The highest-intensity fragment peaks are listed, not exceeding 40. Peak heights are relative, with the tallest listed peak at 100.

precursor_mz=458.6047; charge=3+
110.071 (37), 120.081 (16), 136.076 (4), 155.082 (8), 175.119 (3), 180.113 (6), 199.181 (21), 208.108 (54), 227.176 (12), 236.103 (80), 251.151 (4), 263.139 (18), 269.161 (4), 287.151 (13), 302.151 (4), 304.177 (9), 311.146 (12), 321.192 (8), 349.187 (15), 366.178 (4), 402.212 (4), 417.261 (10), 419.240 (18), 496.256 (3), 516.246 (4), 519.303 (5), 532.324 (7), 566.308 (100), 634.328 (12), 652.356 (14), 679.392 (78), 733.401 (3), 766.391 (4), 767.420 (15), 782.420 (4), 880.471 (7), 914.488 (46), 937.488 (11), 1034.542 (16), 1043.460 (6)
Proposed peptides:
1. LIIPGFVDLHLH: 0.98
Molecular formula: C67H104N16O15
Explained intensity: 23%
Bonds covered: 8 of 11
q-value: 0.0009
Specificity: one end was not made by the enzyme
Residues the ladder does not order: L9-H10, L11-H12
Labelled peaks: imm H (110.071), a2 (199.181), y9 (1034.542), imm F (120.081), y5 (634.328), b2 (227.176), y8 (937.488), y7 (880.471), y4 (519.303), PGF internal (302.151), y2 (269.161), y2-H2O (251.151), PGFVD internal (516.246), DLH internal (366.178), y6 (733.401)

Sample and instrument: The peptides result from digestion with trypsin. Recorded on Orbitrap Exploris 480.